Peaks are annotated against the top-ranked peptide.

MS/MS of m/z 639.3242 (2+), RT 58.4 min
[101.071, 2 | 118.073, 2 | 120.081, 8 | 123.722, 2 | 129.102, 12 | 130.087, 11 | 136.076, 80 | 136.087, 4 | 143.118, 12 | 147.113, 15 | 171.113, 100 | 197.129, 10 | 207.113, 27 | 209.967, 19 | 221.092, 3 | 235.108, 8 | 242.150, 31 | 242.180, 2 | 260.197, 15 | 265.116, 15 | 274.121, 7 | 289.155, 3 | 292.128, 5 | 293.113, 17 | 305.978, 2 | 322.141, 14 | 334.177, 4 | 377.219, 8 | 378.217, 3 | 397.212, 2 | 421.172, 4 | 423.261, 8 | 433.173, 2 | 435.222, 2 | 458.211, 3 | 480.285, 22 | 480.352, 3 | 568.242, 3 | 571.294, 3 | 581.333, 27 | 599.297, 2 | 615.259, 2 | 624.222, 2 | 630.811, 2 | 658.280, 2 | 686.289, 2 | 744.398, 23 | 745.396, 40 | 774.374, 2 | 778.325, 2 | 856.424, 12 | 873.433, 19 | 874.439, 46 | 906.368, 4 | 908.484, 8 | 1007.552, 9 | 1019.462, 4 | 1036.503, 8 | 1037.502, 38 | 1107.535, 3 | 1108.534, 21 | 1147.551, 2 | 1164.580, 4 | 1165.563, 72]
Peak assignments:
mz,ion
147.113,y1
260.197,y2
423.261,y3
480.285,y4
581.333,y5
744.398,y6
873.433,y7
1036.503,y8
1107.535,y9
1164.580,y10
171.113,b2
242.150,b3
129.102,y1-H2O
130.087,y1-NH3
856.424,y7-NH3
1019.462,y8-NH3
1147.551,y10-NH3
143.118,a2
630.811,precursor-NH3^2
207.113,int. AY-CO
221.092,int. GY
235.108,int. AY
265.116,int. YT
292.128,int. GAY
293.113,int. YE
322.141,int. YTG
334.177,int. GYL
421.172,int. GAYE
435.222,int. TGYL
136.076,imm(Y)
Best candidate: IGAYEYTGYLK (0.99)
Mods: none
Explained intensity: 60%
Backbone bonds with an ion: 10 of 10
Source protein: Glycogen biosynthesis protein (glgD, Q18A80)
Order not shown by the fragments: none

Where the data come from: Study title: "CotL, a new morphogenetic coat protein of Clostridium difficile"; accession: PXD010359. Source organism: Clostridioides difficile 630. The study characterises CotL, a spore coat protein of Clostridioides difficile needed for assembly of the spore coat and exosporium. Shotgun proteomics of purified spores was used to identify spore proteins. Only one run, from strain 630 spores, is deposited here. Sample conditions: strain: 630; material: spores; extract: total spore proteins, urea 8 M. Enzyme: trypsin. These are HCD spectra acquired on Q Exactive HF.